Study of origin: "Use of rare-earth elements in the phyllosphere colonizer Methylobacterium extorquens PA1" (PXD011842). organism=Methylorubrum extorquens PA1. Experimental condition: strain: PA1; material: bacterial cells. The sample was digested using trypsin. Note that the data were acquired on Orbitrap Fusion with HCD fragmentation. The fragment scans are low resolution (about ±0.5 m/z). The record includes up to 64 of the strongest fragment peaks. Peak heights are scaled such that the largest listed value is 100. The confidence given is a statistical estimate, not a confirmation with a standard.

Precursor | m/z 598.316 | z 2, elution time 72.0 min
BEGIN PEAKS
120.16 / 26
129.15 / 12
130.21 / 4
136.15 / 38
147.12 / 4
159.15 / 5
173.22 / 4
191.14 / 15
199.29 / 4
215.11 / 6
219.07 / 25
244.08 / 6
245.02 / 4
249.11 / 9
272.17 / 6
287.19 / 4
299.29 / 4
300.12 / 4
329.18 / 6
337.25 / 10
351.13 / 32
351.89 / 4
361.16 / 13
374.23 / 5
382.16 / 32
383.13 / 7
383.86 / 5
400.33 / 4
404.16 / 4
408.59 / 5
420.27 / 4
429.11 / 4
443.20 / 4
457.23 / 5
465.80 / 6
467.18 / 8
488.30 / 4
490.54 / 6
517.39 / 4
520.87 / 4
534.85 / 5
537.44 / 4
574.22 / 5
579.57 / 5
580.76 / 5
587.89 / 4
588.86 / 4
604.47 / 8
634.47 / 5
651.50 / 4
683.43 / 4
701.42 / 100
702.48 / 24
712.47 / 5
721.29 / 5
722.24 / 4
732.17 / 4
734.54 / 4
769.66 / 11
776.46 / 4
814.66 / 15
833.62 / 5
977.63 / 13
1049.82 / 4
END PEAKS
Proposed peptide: FAYLPFGAGPR, probability 99%
Calculated mass: 1194.6186 Da | Share of listed intensity explained: 53% | Order taken from the database: F1-A2, P10-R11
Fragment assignments:
ion	m/z
Y immonium	136.15
a2	191.14
b2	219.07
y2	272.17
y3	329.18
y7(2+)	351.13
b3	382.16
y4	400.33
y5	457.23
y6	604.47
y7	701.42
y7 M+1	702.48
y8	814.66
y9	977.63